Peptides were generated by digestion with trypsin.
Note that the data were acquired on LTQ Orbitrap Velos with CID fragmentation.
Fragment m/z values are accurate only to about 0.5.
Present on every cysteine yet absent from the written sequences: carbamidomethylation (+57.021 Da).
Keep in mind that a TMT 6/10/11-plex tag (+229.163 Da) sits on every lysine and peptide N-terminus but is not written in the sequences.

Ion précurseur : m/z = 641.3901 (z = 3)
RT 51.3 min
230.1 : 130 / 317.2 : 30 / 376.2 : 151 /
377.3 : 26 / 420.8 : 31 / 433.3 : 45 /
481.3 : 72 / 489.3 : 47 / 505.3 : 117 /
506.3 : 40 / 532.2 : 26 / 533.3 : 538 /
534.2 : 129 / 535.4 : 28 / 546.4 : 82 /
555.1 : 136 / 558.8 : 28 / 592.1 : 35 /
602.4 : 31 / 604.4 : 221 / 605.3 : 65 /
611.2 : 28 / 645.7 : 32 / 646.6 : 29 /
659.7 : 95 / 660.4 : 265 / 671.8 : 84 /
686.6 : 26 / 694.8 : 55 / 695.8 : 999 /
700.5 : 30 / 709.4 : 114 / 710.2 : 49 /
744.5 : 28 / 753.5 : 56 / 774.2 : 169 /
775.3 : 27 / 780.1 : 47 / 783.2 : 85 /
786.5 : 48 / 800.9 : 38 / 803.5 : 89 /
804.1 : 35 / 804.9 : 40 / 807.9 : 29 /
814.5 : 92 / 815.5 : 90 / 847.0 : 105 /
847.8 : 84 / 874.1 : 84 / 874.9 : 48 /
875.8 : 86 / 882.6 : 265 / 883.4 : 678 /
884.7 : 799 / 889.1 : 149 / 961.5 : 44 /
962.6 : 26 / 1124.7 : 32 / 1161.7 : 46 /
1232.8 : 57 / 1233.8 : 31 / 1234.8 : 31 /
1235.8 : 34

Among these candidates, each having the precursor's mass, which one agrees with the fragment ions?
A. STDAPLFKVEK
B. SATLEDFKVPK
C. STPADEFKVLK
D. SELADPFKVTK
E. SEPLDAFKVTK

Option: A; peptide: STDAPLFKVEK.

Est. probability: 99%
Matched peaks: 376.2 y1, 505.3 y2, 604.4 y3, 555.1 y5²⁺, 695.8 y8²⁺, 803.5 y10²⁺, 317.2 b1, 533.3 b3, 814.5 b6, 709.4 b9²⁺, 774.2 b10²⁺, 602.4 y6-H2O²⁺, 700.5 b9-H2O²⁺, 659.7 b8²⁺ or y7²⁺, 377.3 y1 M+1, 506.3 y2 M+1, 534.2 b3 M+1, 605.3 y3 M+1